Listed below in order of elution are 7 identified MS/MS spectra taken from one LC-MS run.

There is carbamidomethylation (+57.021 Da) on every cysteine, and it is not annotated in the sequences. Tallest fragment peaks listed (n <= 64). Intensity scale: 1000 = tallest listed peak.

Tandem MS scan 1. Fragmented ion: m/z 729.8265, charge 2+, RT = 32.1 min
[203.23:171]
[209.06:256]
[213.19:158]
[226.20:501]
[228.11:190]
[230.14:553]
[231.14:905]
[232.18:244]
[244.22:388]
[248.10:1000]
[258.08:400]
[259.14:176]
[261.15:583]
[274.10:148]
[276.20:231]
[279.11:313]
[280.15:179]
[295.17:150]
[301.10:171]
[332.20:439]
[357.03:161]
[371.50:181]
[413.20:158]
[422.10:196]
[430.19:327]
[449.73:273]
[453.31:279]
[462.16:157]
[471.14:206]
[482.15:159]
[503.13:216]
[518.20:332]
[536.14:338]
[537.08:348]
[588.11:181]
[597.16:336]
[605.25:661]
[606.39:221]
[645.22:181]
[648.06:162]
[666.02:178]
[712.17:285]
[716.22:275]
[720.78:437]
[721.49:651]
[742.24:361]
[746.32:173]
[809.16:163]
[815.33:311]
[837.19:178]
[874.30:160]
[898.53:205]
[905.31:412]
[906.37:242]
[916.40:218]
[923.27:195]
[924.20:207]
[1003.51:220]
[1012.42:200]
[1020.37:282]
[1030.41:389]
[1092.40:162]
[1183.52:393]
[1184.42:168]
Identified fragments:
mz,ion
248.10,a2
258.08,b2-H2O
261.15,y2
276.20,b2
332.20,y3
422.10,b3-NH3
453.31,y7++
518.20,y4
536.14,b4-H2O
537.08,b4-NH3
605.25,y5
606.39,y5 13C
666.02,y10++
720.78,precursor-H2O++
742.24,y6
837.19,b6-NH3
905.31,y7
906.37,y7 13C
923.27,b7-H2O
924.20,b7-NH3
1020.37,y8
1183.52,y9
1184.42,y9 13C
Match: QFYDYHSWANK (secure, 99%)
Modified residues: none
Error: +1.4 ppm
Source protein: Uncharacterized protein YisT (yisT, O07939)
Residues: 6-16

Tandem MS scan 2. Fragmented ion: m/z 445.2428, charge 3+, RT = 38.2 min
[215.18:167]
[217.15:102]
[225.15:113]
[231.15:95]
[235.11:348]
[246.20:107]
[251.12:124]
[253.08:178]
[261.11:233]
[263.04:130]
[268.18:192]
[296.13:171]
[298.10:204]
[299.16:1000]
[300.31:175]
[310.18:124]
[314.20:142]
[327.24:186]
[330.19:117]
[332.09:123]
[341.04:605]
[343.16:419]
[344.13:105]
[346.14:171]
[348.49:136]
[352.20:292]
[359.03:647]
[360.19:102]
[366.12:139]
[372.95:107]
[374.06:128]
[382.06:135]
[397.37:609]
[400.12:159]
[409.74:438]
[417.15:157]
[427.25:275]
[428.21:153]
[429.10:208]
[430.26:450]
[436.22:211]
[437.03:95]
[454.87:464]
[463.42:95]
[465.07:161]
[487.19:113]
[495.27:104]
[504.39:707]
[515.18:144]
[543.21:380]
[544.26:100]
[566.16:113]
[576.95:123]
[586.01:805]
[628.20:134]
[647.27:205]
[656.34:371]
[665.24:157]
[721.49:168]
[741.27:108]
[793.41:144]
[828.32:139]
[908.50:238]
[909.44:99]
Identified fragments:
mz,ion
246.20,y2
299.16,a2
343.16,y3
397.37,y7++
430.26,y4
454.87,y8++
504.39,y9++
543.21,y5
544.26,y5 13C
586.01,y10++
656.34,y6
793.41,y7
908.50,y8
909.44,y8 13C
Match: YYVDHLLSPVK (secure, 99%)
Modified residues: none
Error: -0.9 ppm
Source protein: Heat-inducible transcription repressor HrcA (hrcA, P25499)
Residues: 73-83

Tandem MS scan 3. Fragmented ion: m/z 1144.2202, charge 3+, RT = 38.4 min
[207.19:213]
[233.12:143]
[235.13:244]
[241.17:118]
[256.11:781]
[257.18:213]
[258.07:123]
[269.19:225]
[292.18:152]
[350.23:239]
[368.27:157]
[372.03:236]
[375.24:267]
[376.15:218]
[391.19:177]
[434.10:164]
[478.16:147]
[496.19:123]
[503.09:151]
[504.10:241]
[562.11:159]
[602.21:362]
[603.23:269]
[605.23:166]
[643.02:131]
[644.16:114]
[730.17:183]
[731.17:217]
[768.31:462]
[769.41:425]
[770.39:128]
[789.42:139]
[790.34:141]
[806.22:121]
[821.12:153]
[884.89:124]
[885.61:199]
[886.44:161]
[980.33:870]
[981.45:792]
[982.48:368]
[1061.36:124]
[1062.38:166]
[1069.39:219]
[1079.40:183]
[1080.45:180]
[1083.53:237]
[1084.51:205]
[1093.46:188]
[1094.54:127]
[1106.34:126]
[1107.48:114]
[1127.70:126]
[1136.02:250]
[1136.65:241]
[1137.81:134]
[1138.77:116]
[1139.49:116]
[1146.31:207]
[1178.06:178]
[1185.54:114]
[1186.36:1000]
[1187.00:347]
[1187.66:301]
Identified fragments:
mz,ion
256.11,b3
375.24,y3
504.10,y4
605.23,y5 or b6
768.31,y6
884.89,y15++
980.33,y8
1061.36,b10 or y9-H2O
1079.40,y9
1083.53,b19++
1185.54,y20++
Match: ALAYGEQTNIPHHMVKPYDGEVPDYTESLR (probable, 90%)
Modified residues: none
Error: +2.6 ppm
Source protein: Kinase-associated lipoprotein B (kapB, Q08429)
Residues: 63-92

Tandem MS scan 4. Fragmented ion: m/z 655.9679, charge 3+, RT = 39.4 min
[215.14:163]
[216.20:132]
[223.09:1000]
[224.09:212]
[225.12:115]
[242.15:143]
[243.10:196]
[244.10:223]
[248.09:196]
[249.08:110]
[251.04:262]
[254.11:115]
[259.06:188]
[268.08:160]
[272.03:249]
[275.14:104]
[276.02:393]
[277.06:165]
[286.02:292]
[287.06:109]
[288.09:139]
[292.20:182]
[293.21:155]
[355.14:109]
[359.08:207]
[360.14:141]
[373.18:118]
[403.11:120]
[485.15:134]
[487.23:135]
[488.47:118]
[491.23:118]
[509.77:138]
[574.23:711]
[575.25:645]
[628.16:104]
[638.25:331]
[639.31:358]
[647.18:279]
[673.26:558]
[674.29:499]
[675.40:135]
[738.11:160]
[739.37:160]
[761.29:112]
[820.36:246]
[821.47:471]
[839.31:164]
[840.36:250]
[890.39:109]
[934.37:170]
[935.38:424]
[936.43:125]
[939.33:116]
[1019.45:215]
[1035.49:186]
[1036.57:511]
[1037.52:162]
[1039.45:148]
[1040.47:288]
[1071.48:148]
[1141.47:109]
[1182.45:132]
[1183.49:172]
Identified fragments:
mz,ion
223.09,a2
243.10,y4++
251.04,b2
485.15,y4
638.25,b5-H2O
761.29,y6
890.39,y7
1019.45,y8
1182.45,y9
Match: SYLEYQYEEYLNSHK (probable, 90%)
Modified residues: none
Error: +1.3 ppm
Source protein: Penicillin-binding protein H (pbpH, Q796K8)
Residues: 296-310

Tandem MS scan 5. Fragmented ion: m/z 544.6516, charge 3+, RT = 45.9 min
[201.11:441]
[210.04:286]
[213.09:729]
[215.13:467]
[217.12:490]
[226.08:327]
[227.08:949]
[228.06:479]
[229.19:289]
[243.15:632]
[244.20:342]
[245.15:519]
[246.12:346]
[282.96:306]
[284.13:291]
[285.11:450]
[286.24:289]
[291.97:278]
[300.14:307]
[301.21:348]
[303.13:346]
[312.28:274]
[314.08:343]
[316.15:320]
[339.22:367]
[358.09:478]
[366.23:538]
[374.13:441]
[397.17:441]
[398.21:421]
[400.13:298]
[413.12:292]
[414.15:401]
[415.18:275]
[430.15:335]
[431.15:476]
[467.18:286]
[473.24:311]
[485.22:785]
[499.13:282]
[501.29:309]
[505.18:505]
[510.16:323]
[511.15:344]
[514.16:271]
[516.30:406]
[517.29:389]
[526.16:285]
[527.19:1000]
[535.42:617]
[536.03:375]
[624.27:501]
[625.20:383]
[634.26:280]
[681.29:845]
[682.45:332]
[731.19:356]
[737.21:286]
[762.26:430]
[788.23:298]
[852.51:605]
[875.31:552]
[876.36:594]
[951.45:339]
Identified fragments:
mz,ion
243.15,b5++
285.11,b3
291.97,b6++ or y2-H2O
397.17,y3
467.18,b5-H2O or y8-H2O++
485.22,b5
510.16,y4
526.16,y9++
624.27,y5
681.29,b7
682.45,b7 13C
951.45,y8
Match: KGVLSPVVDINISYK (secure, 99%)
Modified residues: none
Error: +2.2 ppm
Source protein: Putative acyl-CoA thioesterase YneP (yneP, Q45061)
Residues: 51-65

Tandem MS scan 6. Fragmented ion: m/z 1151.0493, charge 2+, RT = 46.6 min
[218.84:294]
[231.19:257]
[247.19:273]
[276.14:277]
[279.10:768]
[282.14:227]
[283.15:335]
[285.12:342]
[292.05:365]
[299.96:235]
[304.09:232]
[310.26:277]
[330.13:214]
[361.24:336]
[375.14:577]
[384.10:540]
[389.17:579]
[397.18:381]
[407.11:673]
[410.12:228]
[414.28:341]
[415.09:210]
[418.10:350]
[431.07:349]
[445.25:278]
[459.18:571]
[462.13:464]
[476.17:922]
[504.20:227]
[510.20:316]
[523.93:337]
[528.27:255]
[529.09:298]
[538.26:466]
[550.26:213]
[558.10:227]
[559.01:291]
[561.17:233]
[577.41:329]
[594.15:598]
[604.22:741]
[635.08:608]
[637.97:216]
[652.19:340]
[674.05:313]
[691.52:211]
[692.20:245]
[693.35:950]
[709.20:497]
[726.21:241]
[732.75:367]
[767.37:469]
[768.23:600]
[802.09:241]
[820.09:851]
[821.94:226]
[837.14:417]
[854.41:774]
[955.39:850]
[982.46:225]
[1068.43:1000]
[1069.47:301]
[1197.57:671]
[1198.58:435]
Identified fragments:
mz,ion
276.14,y2
292.05,b3
389.17,y3
407.11,b4
476.17,y4
538.26,b5
604.22,y5
652.19,b6
692.20,b7-NH3
709.20,b7
732.75,y13++
767.37,y6
837.14,b8
854.41,y7
955.39,y8
1068.43,y9
1069.47,y9 13C
1197.57,y10
1198.58,y10 13C
Match: GAYDMNGQPGLELTSYQSLTR (secure, 99%)
Modified residues: none
Error: +4.2 ppm
Source protein: tRNA N6-adenosine threonylcarbamoyltransferase (tsaD, O05518)
Residues: 326-346

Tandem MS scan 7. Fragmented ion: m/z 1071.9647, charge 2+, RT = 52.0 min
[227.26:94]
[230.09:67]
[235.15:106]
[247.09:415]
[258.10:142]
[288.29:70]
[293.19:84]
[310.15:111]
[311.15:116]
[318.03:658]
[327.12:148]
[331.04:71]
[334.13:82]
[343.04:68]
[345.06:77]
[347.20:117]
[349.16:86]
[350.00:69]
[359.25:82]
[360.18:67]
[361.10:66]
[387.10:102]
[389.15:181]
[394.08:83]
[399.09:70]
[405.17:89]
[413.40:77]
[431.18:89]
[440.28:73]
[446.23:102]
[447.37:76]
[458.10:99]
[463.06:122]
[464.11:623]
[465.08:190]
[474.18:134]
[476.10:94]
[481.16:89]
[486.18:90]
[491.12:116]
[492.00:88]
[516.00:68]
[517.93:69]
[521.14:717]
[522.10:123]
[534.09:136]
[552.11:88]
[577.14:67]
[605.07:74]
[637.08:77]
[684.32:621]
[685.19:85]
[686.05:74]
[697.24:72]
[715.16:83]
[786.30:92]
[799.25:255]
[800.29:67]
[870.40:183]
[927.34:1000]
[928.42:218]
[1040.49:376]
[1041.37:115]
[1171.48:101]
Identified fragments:
mz,ion
247.09,b2
293.19,y2-NH3
310.15,y2
318.03,b3
349.16,y3-H2O
389.15,b4
446.23,y4-H2O
458.10,b5-H2O
464.11,y4
465.08,y4 13C
476.10,b5
521.14,y5
522.10,y5 13C
605.07,b6-H2O
684.32,y6
685.19,y6 13C
786.30,b7
799.25,y7
800.29,y7 13C
870.40,y8
927.34,y9
928.42,y9 13C
1040.49,y10
1041.37,y10 13C
1171.48,y11
Match: MDAASFYEGMIGADYGPGYK (secure, 99%)
Modified residues: none
Error: +3.5 ppm
Source protein: Polyketide synthase PksN (pksN, O31782)
Residues: 1844-1863

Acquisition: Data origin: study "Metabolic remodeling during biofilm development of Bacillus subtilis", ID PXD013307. Material from Bacillus subtilis subsp. subtilis NCIB 3610 = ATCC 6051 = DSM 10 was analysed. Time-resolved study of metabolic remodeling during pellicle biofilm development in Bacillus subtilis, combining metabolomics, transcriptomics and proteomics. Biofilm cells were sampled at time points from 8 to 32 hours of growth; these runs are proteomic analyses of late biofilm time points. Experimental condition: strain: NCIB 3610; material: pellicle biofilm cells; time: 32 h. Digest: trypsin. Ions fragmented via HCD. MS2 resolution: low (0.5 m/z tolerance).